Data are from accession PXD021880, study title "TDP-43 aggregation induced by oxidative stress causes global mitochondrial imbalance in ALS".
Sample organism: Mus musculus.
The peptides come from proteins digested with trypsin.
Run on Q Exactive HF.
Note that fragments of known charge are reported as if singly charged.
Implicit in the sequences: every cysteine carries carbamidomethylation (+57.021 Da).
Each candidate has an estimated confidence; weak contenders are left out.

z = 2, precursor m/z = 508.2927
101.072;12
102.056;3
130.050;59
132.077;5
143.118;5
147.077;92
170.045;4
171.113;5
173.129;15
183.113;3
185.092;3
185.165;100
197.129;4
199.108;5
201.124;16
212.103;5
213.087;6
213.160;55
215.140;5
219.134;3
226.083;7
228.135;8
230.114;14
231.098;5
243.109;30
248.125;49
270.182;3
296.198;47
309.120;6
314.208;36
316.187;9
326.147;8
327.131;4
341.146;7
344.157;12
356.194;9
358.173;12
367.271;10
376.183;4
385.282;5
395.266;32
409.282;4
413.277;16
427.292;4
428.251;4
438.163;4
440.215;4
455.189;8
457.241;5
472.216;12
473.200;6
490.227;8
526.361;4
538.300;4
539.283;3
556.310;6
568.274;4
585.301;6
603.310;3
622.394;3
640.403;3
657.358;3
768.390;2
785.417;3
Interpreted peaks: 147.077 (y1+ +Q), 248.125 (y2+ +T), 376.183 (y3+ +Q), 490.227 (y4+ +N), 603.310 (y5+ +I), 213.160 (b2+ +VL), 314.208 (b3+ +T), 413.277 (b4+ +V), 526.361 (b5+ +I), 640.403 (b6+ +N), 130.050 (y1-NH3+), 230.114 (y2-H2O+), 231.098 (y2-NH3+), 358.173 (y3-H2O+), 472.216 (y4-H2O+), 473.200 (y4-NH3+), 585.301 (y5-H2O+), 785.417 (y7-H2O+), 296.198 (b3-H2O+), 395.266 (b4-H2O+), 622.394 (b6-H2O+), 185.165 (a2+), 385.282 (a4+), 173.129 (internal TV-CO), 183.113 (internal TV-H2O), 197.129 (internal LT-H2O), 201.124 (internal TV), 215.140 (internal LT), 228.135 (internal IN), 243.109 (internal NQ), 326.147 (internal NQT-H2O), 344.157 (internal NQT), 356.194 (internal INQ), 427.292 (internal LTVI), 428.251 (internal TVIN), 457.241 (internal INQT), 101.072 (immonium Q)
Assignment: VLTVINQTQ
Posterior probability: 99%
Molecular formula: C44H78N12O15 | Monoisotopic mass: 1014.5710 Da | Precursor mass error: -0.1 ppm | Backbone bonds with an ion: 7 of 8 | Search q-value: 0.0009 | Protein's organism: Mus musculus | Neutral mass: 1014.571 Da | Order not shown by the fragments: V1-L2